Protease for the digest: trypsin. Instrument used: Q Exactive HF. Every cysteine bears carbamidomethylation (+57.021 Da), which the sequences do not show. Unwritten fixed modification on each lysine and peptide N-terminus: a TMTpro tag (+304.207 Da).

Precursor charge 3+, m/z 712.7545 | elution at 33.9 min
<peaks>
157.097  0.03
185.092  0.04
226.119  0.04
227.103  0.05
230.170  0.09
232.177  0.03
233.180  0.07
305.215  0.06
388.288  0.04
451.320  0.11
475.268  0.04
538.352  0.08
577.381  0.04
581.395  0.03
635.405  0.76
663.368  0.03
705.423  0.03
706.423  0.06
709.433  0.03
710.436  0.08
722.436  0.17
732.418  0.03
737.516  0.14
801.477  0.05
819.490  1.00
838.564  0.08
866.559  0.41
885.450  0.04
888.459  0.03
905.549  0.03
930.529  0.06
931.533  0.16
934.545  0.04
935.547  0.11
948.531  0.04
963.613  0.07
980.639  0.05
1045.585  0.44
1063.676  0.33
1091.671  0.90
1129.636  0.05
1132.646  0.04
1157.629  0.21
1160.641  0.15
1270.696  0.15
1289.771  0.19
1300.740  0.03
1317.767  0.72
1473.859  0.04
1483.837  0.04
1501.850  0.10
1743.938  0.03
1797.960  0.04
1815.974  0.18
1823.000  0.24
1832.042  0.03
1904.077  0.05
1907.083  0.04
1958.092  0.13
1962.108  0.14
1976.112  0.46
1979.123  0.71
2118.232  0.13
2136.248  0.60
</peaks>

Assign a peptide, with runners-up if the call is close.
KEPQPEPSPSK
Probability: 99%

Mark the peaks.
819.490: y5, 1091.671: b4, 635.405: y3, 1317.767: b6, 2136.248: prec, 1045.585: y7, 866.559: b2, 1063.676: a4, 1289.771: a6, 722.436: y4, 1270.696: y9, 737.516: b1, 451.320: y1, 1501.850: b8, 838.564: a2, 538.352: y2, 963.613: b3, 305.215: cleaved tag, 930.529: y6-H2O, 227.103: int(EP), 801.477: y5-H2O, 1473.859: a8, 185.092: int(PS), 1483.837: b8-H2O, 226.119: int(PQ), 948.531: y6, 157.097: int(PS-CO), 1300.740: b6-NH3

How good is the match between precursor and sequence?
The calculated m/z comes out at 712.7542, for an error of +0.4 ppm.

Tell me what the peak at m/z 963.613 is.
m/z 963.613, ion b3, the first 3 residues (KEP), charge 1+.